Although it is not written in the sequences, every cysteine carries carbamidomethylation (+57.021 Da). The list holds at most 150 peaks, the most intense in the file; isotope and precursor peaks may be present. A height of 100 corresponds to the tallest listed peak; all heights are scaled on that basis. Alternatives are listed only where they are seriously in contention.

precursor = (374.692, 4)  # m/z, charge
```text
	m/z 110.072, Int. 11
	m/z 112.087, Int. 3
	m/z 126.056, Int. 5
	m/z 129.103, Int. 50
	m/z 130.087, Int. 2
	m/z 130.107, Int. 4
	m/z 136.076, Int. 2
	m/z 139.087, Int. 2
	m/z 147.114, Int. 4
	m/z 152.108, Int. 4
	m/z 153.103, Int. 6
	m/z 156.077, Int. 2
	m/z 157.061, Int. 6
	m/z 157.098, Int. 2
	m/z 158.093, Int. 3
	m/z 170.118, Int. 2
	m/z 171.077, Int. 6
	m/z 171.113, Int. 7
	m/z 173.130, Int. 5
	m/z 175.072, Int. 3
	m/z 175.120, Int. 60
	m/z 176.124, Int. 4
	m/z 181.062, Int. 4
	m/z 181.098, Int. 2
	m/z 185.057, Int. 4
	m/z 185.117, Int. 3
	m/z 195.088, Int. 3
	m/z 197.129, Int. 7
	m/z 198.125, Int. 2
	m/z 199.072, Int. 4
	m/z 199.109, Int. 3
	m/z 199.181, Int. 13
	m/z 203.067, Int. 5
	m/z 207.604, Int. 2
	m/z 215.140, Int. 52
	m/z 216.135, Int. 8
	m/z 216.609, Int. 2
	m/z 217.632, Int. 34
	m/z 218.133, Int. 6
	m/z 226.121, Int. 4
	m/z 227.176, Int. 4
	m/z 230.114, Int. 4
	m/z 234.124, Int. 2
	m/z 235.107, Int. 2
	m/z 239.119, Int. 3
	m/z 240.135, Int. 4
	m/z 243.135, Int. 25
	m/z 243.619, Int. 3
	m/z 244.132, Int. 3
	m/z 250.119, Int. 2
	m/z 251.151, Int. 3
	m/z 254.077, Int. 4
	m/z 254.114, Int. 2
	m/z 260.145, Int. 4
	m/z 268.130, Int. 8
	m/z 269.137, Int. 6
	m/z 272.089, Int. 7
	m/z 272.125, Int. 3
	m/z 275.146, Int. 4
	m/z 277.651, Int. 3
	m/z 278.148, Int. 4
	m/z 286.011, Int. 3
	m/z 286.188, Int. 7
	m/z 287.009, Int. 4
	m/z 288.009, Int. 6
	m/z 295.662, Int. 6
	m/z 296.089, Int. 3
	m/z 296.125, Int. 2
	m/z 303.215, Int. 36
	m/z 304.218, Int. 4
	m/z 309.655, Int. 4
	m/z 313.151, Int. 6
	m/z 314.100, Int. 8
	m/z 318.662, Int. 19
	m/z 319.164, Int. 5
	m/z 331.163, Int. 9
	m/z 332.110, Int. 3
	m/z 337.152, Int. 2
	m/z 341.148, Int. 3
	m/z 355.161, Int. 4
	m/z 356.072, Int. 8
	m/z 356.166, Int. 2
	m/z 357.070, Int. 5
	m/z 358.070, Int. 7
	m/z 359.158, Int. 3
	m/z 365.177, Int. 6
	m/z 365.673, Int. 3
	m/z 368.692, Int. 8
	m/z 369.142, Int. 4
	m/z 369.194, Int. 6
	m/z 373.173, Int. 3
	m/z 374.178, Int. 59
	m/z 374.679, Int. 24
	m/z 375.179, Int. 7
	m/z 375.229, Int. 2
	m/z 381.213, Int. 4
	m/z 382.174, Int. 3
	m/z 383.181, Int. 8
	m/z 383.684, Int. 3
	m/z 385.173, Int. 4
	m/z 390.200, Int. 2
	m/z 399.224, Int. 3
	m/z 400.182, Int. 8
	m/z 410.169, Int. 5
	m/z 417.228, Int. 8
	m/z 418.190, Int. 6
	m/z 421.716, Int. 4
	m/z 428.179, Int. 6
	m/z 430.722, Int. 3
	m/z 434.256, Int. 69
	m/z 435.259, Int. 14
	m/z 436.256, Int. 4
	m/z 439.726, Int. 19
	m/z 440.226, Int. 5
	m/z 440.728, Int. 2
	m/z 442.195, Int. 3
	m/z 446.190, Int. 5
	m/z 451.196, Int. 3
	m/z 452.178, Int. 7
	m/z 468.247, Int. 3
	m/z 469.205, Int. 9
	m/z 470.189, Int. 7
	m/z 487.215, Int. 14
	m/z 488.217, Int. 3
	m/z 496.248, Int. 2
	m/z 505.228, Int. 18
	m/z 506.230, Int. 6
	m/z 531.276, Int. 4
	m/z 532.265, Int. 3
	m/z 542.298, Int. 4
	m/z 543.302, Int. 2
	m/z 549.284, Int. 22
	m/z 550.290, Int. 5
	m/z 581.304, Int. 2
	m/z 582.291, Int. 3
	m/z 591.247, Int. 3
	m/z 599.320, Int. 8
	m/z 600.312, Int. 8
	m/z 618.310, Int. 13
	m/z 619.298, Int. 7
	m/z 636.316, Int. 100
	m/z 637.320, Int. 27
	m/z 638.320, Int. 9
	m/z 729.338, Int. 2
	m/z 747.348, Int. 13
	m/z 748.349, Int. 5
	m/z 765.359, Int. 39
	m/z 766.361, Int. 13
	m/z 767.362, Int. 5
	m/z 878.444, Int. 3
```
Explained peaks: y1 = 175.120, y2 = 303.215, y3 = 434.256, y3++ = 217.632, y4 = 549.284, y4++ = 275.146, y5 = 636.316, y5++ = 318.662, y6 = 765.359, y6++ = 383.181, y7 = 878.444, y7++ = 439.726, b2 = 216.135, b3 = 331.163, b5 = 505.228, b6 = 618.310, b8++ = 430.722, y1-NH3 = 158.093, y2-NH3 = 286.188, y3-NH3 = 417.228, y4-H2O = 531.276, y6-H2O = 747.348, b2-H2O = 198.125, b2-NH3 = 199.109, b3-H2O = 313.151, b4-H2O = 400.182, b5-H2O = 487.215, b8-H2O++ = 421.716, int SS-H2O = 157.061, int SS = 175.072, int DS-H2O = 185.057, int LL-CO = 199.181, int DS = 203.067, int LE-CO = 215.140, int LL = 227.176, int LE = 243.135, int KD = 244.132, int MK = 260.145, int ESD-H2O = 314.100, int ESD = 332.110, imm. R-NH3 = 112.087, y1 iso1 = 176.124, y3++ iso1 = 218.133, y2 iso1 = 304.218, y5++ iso1 = 319.164, y6++ iso1 = 383.684, y3 iso1 = 435.259, y7++ iso1 = 440.226, y7++ iso2 = 440.728, b5-H2O iso1 = 488.217, b5 iso1 = 506.230, y4 iso1 = 550.290, y5 iso1 = 637.320, y5 iso2 = 638.320, y6-H2O iso1 = 748.349, y6 iso1 = 766.361, y6 iso2 = 767.362
Suggested sequence: SKDSSLLESDMKR (0.98)
Mods: none; Calculated mass: 1494.7348 Da; Backbone bonds with an ion: 10 of 12; Taxon: Homo sapiens; Neutral mass: 1494.739 Da; Order not fixed by the main ion series: S1-K2

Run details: The origin of the sample is Homo sapiens. Fragmentation mode: HCD.